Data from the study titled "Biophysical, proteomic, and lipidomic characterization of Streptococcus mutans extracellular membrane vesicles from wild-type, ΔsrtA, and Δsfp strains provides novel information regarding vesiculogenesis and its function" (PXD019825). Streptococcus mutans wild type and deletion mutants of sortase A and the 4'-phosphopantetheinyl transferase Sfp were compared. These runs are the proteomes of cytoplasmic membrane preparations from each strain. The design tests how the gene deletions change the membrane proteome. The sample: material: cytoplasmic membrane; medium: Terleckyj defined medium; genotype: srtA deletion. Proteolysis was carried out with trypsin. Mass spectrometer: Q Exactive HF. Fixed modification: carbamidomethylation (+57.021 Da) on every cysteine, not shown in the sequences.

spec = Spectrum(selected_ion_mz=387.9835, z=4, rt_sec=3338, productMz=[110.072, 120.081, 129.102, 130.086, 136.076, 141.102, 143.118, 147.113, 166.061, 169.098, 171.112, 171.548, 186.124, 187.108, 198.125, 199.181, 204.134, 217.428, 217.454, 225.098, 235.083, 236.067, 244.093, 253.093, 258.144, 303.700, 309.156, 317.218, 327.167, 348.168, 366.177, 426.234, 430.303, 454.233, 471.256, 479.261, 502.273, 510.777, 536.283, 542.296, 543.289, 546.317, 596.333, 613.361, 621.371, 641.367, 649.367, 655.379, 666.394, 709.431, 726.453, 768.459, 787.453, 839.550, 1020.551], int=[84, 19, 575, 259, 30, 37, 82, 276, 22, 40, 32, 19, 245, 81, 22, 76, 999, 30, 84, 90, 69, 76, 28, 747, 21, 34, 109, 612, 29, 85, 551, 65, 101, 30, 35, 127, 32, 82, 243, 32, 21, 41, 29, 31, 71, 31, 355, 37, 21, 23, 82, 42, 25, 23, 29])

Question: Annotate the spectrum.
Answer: {"y1 +K": 147.113, "y2 +G": 204.134, "y3 +I": 317.218, "y4 +I": 430.303, "b2 +DH": 253.093, "b3 +L": 366.177, "b4 +L": 479.261, "b5 +G": 536.283, "b6 +L": 649.367, "b9 +KEN": 1020.551, "b9++": 510.777, "y1-H2O": 129.102, "y1-NH3": 130.086, "y2-H2O": 186.124, "y2-NH3": 187.108, "b2-H2O": 235.083, "b3-H2O": 348.168, "a2": 225.098, "a6": 621.371, "LG-CO internal": 143.118, "LG internal": 171.112, "EN internal": 244.093, "KE internal": 258.144, "KENV internal": 471.256, "imm(H)": 110.072}

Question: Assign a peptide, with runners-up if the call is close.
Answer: {"DHLLGLKENVIIGK": 0.99}

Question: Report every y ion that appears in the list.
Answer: y1, y2, y3 and y4.

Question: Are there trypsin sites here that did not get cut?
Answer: The count is 1, after K7.

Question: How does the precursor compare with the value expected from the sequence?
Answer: The m/z should be 387.9832 in theory, so the error is +0.9 ppm.